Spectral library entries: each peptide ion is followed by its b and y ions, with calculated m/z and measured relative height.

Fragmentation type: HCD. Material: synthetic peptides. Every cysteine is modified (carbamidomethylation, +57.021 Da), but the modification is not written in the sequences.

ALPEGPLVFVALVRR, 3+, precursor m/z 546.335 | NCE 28
185.128	87	b(2)
585.380	43	y(10)++
613.890	434	y(11)++
678.411	217	y(12)++
726.938	999	y(13)++

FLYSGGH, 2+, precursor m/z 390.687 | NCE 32
156.077	999	y(1)
213.098	350	y(2)
261.160	110	b(2)
270.120	420	y(3)
357.152	659	y(4)
520.215	629	y(5)
633.299	100	y(6)

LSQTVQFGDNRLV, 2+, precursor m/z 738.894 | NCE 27
201.123	80	b(2)
231.170	30	y(2)
329.182	140	b(3)
387.271	40	y(3)
430.230	210	b(4)
474.749	20	y(8)++
501.314	350	y(4)
524.283	10	y(9)++
529.298	130	b(5)
616.341	130	y(5)
623.812	80	b(11)++
638.836	150	y(11)++
657.357	90	b(6)
673.363	629	y(6)
680.354	70	b(12)++
682.352	40	y(12)++
804.425	60	b(7)
820.431	689	y(7)
948.490	999	y(8)
1047.558	340	y(9)
1148.606	370	y(10)
1276.664	40	y(11)
1363.696	40	y(12)

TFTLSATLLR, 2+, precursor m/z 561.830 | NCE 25
175.119	30	y(1)
249.123	410	b(2)
288.203	30	y(2)
350.171	200	b(3)
401.287	40	y(3)
437.771	50	y(8)++
463.255	30	b(4)
502.335	110	y(4)
511.306	40	y(9)++
550.287	10	b(5)
573.372	190	y(5)
660.404	649	y(6)
773.488	320	y(7)
874.536	999	y(8)
1021.604	10	y(9)

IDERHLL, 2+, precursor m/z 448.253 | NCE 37
132.102	739	y(1)
229.118	100	b(2)
245.186	180	y(2)
326.164	180	b(5)++
334.198	70	y(5)++
382.245	90	y(3)
382.706	100	b(6)++
391.711	150	y(6)++
514.262	539	b(4)
538.346	210	y(4)
651.321	999	b(5)
667.389	769	y(5)
764.405	80	b(6)
782.416	559	y(6)

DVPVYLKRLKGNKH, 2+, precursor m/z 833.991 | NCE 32
156.077	999	y(1)
215.103	70	b(2)
284.172	70	y(2)
312.155	140	b(3)
411.224	80	b(4)
455.236	130	y(4)
628.883	130	y(10)++
635.388	40	b(11)++
726.944	909	y(12)++
756.456	280	b(13)++
776.478	210	y(13)++
852.516	70	y(7)
980.611	110	y(8)
1093.695	110	y(9)
1212.746	80	b(10)
1256.759	110	y(10)
1452.880	60	y(12)
1511.906	60	b(13)

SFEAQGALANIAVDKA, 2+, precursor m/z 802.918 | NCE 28
218.150	170	y(2)
235.108	919	b(2)
333.177	480	y(3)
364.150	849	b(3)
432.245	300	y(4)
435.187	460	b(4)
503.282	480	y(5)
563.246	170	b(5)
585.828	70	y(12)++
616.366	110	y(6)
620.267	80	b(6)
621.346	40	y(13)++
685.867	30	y(14)++
691.305	120	b(7)
730.409	260	y(7)
801.446	480	y(8)
804.389	80	b(8)
875.426	60	b(9)
914.531	420	y(9)
985.568	220	y(10)
989.469	30	b(10)
1042.589	999	y(11)
1102.553	80	b(11)
1170.648	330	y(12)
1173.590	30	b(12)
1241.685	280	y(13)
1272.658	20	b(13)
1370.727	90	y(14)

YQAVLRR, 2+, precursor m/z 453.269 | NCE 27
175.119	999	y(1)
272.190	22	y(4)++
292.129	786	b(2)
307.708	191	y(5)++
331.220	79	y(2)
363.166	348	b(3)
371.738	528	y(6)++
444.304	180	y(3)
462.235	45	b(4)
543.373	191	y(4)
614.410	853	y(5)
731.420	595	b(6)
742.468	34	y(6)